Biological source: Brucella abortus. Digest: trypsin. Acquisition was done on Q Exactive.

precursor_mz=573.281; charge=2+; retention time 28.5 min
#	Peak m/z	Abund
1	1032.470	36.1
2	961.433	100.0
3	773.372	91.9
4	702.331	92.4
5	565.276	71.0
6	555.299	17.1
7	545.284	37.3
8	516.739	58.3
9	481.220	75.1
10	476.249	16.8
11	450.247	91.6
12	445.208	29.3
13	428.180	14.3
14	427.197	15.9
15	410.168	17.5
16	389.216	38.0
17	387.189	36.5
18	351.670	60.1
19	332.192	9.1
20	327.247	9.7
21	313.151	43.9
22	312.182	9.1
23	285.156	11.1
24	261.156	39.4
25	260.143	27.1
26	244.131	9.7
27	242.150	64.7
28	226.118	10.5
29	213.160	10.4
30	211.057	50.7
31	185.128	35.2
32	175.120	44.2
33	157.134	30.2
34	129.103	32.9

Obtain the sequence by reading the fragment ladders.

Converting the precursor at m/z 573.281 (2+) to neutral mass gives 1144.547 Da.

y series, C-terminal residue first, counted from water plus a proton (19.018):
y1 175.120: +156.102 = R
y ion 450.247: +275.127 = perhaps F + Q, or K + M(+15.99) (order unknown)
y ion 565.276: +115.029 = D
y ion 702.331: +137.055 = H
y ion 773.372: +71.041 = A
y ion 961.433: +188.061 = perhaps G + M, or S + T (order unknown)
y ion 1032.470: +71.037 = A
Difference between MH+ and the last y ion: 113.08 = L/I

b series, read from the N-terminus, starting from a proton (1.007):
b2 185.128: +184.121 = perhaps A + L/I (order unknown)
b3 242.150: +57.022 = G

The complement of y 773.372 lies 131.04 from b 242.150: M

That gives LAGMAHD{275.127}R; these steps do not settle the rest. I and L are not distinguished.

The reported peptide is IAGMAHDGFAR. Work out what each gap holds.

GFA weighs 275.127, for the gap of 275.127.
Calculated mass 1144.545 Da; observed 1144.547 Da.

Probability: 99%
Peak identities:
m/z 961.433: y9
m/z 702.331: y6
m/z 773.372: y7
m/z 450.247: y4
m/z 481.220: y9^2+
m/z 565.276: y5
m/z 242.150: b3
m/z 351.670: y6^2+
m/z 516.739: y10^2+
m/z 175.120: y1
m/z 387.189: y7^2+
m/z 1032.470: y10
m/z 185.128: b2
m/z 157.134: a2